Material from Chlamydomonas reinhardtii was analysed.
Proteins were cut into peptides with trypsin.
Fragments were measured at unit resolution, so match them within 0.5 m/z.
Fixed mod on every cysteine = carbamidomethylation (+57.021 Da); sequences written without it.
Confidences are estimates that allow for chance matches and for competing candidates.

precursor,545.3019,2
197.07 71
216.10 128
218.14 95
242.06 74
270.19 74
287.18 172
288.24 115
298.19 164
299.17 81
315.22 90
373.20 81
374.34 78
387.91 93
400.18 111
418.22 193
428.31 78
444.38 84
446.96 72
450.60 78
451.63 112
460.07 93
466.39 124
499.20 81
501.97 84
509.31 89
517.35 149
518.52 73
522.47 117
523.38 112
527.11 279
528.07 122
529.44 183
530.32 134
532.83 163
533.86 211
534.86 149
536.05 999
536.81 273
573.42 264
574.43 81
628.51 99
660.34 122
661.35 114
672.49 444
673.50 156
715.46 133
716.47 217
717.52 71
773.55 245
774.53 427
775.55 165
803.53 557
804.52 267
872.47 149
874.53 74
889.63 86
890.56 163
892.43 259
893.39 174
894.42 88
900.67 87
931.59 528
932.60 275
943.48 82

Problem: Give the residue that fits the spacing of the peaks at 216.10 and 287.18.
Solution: The two peaks differ by 71.08; this matches alanine (A), residue mass 71.04.

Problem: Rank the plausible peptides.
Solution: SAGAMVEILAK, 0.99

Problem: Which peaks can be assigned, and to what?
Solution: 536.05 (prec-H2O^2) | 803.53 (y(7)) | 931.59 (y(9)) | 672.49 (y(6)) | 932.60 (y(9)+i) | 804.52 (y(7)+i) | 573.42 (y(5)) | 418.22 (b(5)) | 287.18 (b(4)) | 673.50 (y(6)+i) | 517.35 (b(6)) | 872.47 (b(9)) | 216.10 (b(3)) | 466.39 (y(9)^2) | 400.18 (b(5)-H2O) | 218.14 (y(2)) | 444.38 (y(4)) | 501.97 (y(10)^2) | 943.48 (b(10)) | 499.20 (b(6)-H2O) | 574.43 (y(5)+i) | 874.53 (y(8)) | 270.19 (b(4)-NH3)